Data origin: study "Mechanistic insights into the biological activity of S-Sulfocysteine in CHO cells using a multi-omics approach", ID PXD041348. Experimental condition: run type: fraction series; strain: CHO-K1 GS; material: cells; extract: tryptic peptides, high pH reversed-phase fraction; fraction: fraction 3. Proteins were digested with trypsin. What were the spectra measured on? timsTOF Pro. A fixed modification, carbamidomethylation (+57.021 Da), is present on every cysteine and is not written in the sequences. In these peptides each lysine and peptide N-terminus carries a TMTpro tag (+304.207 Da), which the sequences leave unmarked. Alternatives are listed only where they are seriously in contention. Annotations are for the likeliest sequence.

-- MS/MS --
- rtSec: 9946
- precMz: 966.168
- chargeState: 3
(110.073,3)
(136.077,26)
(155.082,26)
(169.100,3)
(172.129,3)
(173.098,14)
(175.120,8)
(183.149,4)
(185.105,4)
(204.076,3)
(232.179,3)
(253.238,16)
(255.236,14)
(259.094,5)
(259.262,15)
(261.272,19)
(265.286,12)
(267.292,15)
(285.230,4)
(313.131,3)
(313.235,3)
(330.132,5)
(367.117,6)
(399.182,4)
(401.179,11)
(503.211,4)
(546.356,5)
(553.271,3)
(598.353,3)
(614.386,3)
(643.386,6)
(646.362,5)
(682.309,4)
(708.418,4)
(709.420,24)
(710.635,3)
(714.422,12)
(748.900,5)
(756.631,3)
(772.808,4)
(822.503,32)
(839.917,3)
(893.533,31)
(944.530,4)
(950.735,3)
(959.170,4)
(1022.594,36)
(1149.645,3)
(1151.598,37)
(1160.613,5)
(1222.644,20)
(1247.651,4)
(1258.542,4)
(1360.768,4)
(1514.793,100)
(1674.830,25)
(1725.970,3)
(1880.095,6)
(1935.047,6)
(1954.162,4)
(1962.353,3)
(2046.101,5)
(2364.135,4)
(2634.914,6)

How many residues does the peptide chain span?
Residue count: 24.

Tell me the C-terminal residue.
Arginine, R.

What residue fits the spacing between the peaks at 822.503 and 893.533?
The separation is 71.030, consistent with alanine (A) at residue mass 71.037.

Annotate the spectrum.
175.120: y1 +R | 643.386: y5 | 714.422: y6 +A | 944.530: y8 +MV | 1160.613: y10 +DT | 1247.651: y11 +S | 1514.793: y14 +PGI | 1674.830: y15 +C | 546.356: b3 +GAI | 709.420: b4 +Y | 822.503: b5 +L | 893.533: b6 +A | 1022.594: b7 +E | 1222.644: b9 +EA | 748.900: y14-H2O++ | 2364.135: b20-H2O | 155.082: internal PG | 259.094: internal EE | 136.077: imm. Y

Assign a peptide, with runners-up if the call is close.
GAIYLAEEACPGISDTMVAQLVQR [0.99]